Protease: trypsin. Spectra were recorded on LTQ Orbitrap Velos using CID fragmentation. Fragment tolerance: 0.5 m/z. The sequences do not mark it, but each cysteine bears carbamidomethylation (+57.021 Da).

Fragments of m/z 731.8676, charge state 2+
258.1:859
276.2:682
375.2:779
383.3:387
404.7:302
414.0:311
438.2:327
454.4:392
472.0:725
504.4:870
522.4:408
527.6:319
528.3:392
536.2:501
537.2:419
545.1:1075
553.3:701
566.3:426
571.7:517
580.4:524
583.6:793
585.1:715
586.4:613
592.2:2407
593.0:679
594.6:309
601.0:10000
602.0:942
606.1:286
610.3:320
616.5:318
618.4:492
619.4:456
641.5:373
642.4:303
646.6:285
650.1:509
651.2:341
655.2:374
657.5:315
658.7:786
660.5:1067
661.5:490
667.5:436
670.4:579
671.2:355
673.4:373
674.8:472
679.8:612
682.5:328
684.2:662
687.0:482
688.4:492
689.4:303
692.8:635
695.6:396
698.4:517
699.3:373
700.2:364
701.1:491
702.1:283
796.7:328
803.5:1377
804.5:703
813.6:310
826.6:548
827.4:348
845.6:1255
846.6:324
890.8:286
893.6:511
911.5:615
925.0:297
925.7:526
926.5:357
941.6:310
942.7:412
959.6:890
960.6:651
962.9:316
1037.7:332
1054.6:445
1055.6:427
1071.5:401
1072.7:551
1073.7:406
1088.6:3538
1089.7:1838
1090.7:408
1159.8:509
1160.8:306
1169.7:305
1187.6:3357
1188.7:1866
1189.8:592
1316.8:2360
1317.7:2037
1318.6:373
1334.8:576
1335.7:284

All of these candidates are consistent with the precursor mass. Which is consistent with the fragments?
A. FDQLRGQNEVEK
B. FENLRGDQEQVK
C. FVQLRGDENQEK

A
Matched b and y ions: 17 for A, 11 for B and 10 for C.

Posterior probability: 99%
Peak annotations: [(276.2, "y2"), (375.2, "y3"), (504.4, "y4 or b4"), (545.1, "b9^2+"), (601.0, "y10^2+"), (618.4, "y5"), (660.5, "b5"), (661.5, "b5 iso1"), (803.5, "y7"), (804.5, "y7 iso1"), (845.6, "b7"), (846.6, "b7 iso1"), (959.6, "y8 or b8"), (1054.6, "y9-H2O"), (1072.7, "y9"), (1073.7, "y9 iso1"), (1088.6, "b9"), (1089.7, "b9 iso1"), (1169.7, "b10-H2O"), (1187.6, "b10"), (1188.7, "b10 iso1"), (1316.8, "b11"), (1317.7, "b11 iso1")]